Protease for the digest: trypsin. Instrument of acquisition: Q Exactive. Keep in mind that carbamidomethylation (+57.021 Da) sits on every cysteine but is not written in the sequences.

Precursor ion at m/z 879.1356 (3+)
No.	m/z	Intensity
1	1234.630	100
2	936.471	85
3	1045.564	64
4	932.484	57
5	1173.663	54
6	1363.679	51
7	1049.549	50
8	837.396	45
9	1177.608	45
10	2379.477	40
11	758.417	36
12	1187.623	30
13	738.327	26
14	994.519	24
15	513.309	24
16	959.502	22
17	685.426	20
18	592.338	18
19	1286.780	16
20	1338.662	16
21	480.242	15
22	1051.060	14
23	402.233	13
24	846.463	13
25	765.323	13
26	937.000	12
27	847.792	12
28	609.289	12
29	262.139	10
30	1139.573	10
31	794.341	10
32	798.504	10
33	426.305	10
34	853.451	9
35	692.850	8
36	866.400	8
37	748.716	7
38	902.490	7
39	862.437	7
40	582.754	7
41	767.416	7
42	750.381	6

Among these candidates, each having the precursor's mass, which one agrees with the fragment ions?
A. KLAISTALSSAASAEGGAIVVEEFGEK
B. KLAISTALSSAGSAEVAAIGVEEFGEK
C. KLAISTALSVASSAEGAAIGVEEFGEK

KLAISTALSSAASAEGGAIVVEEFGEK, listed as A.

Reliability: almost certain
What each peak is:
426.305: b4
480.242: y4
513.309: b11-H2O 2+
592.338: b13-H2O 2+
609.289: y5
685.426: b7
738.327: y6
758.417: b17 2+
798.504: b8
837.396: y7
936.471: y8
1049.549: y9
1177.608: y11
1234.630: y12
1363.679: y13